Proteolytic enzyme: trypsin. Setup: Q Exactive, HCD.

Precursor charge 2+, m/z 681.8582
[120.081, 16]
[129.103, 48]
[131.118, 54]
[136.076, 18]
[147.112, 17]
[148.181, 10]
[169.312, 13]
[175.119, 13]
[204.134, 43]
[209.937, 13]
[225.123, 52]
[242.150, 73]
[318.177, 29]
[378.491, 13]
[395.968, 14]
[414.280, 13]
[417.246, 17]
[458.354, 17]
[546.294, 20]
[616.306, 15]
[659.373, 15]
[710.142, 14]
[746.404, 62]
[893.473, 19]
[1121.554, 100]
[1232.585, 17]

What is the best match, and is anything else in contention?
LQNNFSLEVNGK, probability 99%

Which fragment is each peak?
ion	m/z
immonium F	120.08
y1-18	129.10
y1	147.11
y2	204.13
b2-17	225.12
b2	242.15
y3	318.18
y4	417.25
y5	546.29
y11-18^2	616.31
y6	659.37
y7	746.40
y8	893.47
y10	1121.55
y11-17	1232.59

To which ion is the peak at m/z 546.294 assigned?
m/z 546.294 is identified as y5, representing the last 5 residues (EVNGK), charge 1+.

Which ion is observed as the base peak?
The ion y10 gives the peak at m/z 1121.554; it corresponds to the last 10 residues (NNFSLEVNGK), charge 1+.

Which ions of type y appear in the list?
y1, y2, y3, y4, y5, y6, y7, y8 and y10.